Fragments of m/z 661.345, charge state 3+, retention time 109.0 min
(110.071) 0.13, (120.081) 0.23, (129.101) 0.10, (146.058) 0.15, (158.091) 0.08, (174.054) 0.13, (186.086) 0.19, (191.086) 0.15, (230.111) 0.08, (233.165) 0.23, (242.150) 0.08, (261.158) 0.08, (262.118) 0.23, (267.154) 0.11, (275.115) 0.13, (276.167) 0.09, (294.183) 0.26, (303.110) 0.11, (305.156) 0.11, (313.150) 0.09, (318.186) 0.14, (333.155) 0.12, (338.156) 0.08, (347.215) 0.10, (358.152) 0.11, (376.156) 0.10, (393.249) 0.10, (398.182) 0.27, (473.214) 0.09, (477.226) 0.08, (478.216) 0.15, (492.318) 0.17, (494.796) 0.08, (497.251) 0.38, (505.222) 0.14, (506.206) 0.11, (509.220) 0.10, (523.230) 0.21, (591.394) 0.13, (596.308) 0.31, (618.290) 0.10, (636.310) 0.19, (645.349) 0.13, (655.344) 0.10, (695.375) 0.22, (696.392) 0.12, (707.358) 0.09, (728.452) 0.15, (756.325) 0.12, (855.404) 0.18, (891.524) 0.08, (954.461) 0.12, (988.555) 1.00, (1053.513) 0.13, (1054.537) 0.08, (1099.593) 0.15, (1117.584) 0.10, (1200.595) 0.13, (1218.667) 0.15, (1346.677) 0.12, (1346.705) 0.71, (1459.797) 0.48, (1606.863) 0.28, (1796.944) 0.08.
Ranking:
- GGAW[+3.9949]FLGATEPYHVVVFK - 90%
PTMs: oxidation to kynurenine on W4
Elemental formula: C96H136N22O24
Theoretical neutral mass: 1981.0098 Da
Bond coverage: 14 of 17
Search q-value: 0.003
Measured neutral mass: 1981.013 Da
Labelled peaks: H immonium at 110.071; F immonium at 120.081; y1-H2O at 129.101; a3 at 158.091; b3 at 186.086; internal GAT at 230.111; internal FL-CO at 233.165; internal LGA at 242.150; internal FL at 261.158; internal AW[+3.9949] at 262.118; y2 at 294.183; b4-H2O at 358.152; b4 at 376.156; y3 at 393.249; internal PYH at 398.182; y4 at 492.318; internal PYHV at 497.251; b5-H2O at 505.222; b5 at 523.230; y5 at 591.394; b6 at 636.310; y11^2 at 645.349; prec-H2O^3 at 655.344; y6 at 728.452; y7 at 891.524; y8 at 988.555; y9-H2O at 1099.593; y9 at 1117.584; y10 at 1218.667; y12 at 1346.705; y13 at 1459.797; y14 at 1606.863; y15 at 1796.944

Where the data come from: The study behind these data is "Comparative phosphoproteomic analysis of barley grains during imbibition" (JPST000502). The study asks how after-ripening, which reduces grain dormancy, changes phosphosignaling in barley embryos during water imbibition. Freshly harvested and after-ripened half-grains were imbibed for 0, 1, 3 and 10 h, and the phosphoproteomes of the dissected embryos were compared. Recorded for this sample: organism: Hordeum vulgare; strain: Golden Promise; material: embryo; extract: phosphopeptide enrichment (HAMMOC, titania). Proteolysis was carried out with trypsin. Measurements were performed with TripleTOF 5600 as the instrument.